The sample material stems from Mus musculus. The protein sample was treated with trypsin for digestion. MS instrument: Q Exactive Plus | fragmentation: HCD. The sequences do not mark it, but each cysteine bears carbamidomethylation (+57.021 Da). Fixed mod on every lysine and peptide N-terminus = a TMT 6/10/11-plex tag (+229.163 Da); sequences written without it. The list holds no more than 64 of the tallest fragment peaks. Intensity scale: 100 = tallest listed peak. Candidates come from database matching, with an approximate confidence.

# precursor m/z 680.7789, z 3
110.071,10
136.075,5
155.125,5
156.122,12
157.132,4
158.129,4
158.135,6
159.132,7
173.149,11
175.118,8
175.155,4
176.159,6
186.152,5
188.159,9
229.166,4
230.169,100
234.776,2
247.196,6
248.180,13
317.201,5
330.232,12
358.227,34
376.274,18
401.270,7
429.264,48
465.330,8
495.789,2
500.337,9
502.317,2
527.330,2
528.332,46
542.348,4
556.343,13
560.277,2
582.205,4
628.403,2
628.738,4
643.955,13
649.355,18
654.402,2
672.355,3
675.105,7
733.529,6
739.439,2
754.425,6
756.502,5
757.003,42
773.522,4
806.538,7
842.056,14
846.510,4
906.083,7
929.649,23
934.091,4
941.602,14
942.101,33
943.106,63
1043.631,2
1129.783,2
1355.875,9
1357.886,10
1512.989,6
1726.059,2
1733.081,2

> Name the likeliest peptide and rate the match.
QAVPEKPVKK
How sure: high, 99%

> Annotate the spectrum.
230.169 -> tag ion; 330.232 -> a1+; 358.227 -> b1+; 376.274 -> y1+; 401.270 -> a2+; 429.264 -> b2+; 465.330 -> y4++; 500.337 -> a3+; 528.332 -> b3+; 556.343 -> b6++; 643.955 -> y5++; 654.402 -> b8++; 675.105 -> precursor-NH3+++; 733.529 -> y2+; 754.425 -> b5+; 757.003 -> y7++; 806.538 -> y8++; 842.056 -> y9++; 929.649 -> y4+; 1512.989 -> y7+

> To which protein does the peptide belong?
Activated RNA polymerase II transcriptional coactivator p15 (Sub1, P11031), residues 30 to 39.

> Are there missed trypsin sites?
Yes, 1; the enzyme did not cut after K9.

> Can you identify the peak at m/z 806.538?
m/z 806.538 corresponds to y8++, i.e. the last 8 residues (VPEKPVKK), charge 2+.